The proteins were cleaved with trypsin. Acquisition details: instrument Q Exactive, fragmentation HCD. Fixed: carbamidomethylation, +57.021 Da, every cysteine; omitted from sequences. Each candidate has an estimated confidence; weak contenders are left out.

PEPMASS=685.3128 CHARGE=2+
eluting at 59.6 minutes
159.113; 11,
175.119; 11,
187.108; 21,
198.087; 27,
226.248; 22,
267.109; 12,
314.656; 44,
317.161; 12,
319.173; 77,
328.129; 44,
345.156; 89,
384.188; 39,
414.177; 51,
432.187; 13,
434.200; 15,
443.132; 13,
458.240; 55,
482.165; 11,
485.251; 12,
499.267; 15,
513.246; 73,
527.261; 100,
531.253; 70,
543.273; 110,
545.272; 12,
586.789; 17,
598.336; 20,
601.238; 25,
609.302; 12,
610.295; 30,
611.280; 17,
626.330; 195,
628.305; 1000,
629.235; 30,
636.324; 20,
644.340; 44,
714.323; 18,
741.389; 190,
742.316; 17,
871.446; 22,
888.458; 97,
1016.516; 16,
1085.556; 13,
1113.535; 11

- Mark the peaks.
  175.119: y1 +R; 319.173: y3 +GS; 434.200: y4 +D; 531.253: y5 +P; 628.305: y6 +P; 314.656: y6²⁺; 741.389: y7 +L; 888.458: y8 +F; 1016.516: y9 +Q; 187.108: b2 +VS; 482.165: b4 +S(+79.97)Q; 629.235: b5 +F; 742.316: b6 +L; 513.246: y5-H2O; 610.295: y6-H2O; 611.280: y6-NH3; 543.273: y10-H3PO4²⁺; 586.789: y11-H3PO4²⁺; 384.188: b4-H3PO4; 644.340: b6-H3PO4; 159.113: a2; 601.238: a5; 714.323: a6; 636.324: parent-H3PO4²⁺; 443.132: internal S(+79.97)QF

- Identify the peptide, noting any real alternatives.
  VSS(+79.97)QFLPPDGSR, high, 99%

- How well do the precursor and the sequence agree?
  Expected m/z 685.3110; deviation +2.6 ppm.

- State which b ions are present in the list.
  b2, b4, b5 and b6.

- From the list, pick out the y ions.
  y1, y3, y4, y5, y6, y7, y8 and y9.